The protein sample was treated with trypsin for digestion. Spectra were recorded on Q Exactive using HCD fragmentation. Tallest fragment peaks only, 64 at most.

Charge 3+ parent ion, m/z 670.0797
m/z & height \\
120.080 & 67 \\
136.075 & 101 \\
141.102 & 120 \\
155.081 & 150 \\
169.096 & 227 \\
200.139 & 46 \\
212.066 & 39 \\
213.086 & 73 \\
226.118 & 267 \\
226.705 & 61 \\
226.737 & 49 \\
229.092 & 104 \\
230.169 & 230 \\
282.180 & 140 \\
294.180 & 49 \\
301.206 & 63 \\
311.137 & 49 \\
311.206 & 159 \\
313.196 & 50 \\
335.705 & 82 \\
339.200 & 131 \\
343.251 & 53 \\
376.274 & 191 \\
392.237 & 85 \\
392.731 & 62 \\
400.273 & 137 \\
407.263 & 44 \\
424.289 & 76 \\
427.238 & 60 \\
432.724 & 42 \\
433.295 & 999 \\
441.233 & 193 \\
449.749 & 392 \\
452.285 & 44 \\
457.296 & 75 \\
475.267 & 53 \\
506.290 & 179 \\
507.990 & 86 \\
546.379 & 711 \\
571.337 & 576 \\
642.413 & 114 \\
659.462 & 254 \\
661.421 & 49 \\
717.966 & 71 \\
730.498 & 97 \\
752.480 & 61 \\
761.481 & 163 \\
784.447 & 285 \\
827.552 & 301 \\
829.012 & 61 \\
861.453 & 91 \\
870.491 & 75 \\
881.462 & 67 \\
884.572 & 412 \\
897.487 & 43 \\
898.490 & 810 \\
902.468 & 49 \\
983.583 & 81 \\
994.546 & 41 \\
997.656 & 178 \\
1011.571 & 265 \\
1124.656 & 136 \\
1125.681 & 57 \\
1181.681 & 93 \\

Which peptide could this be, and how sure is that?
[+229.1629]-AVGNVNNIIGPALIGK[+229.1629] (confident, 99%)

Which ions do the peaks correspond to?
141.102: internal PA-CO, 155.081: internal GP, 169.096: internal PA, 226.118: internal GPA, 229.092: internal NN, 230.169: intact tag, 282.180: internal PAL, 301.206: b1, 339.200: internal IGPA, 376.274: y1, 400.273: b2, 433.295: y2, 452.285: internal PALIG, 457.296: b3, 546.379: y3, 571.337: b4, 659.462: y4, 730.498: y5, 784.447: b6, 827.552: y6, 870.491: a7, 881.462: b7-NH3, 884.572: y7, 898.490: b7, 983.583: a8, 994.546: b8-NH3, 997.656: y8, 1011.571: b8, 1124.656: b9, 1181.681: b10

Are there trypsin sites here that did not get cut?
Zero.

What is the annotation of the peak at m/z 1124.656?
Assignment for m/z 1124.656: b9, i.e. the first 9 residues (AVGNVNNII), charge 1+.

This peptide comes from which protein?
Bifunctional enolase 2/transcriptional activator (ENO2, P25696), residues 66 to 81; it is shared, with other genes numbering 2.

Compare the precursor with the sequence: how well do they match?
We calculate m/z 670.0822, so the error is -3.7 ppm.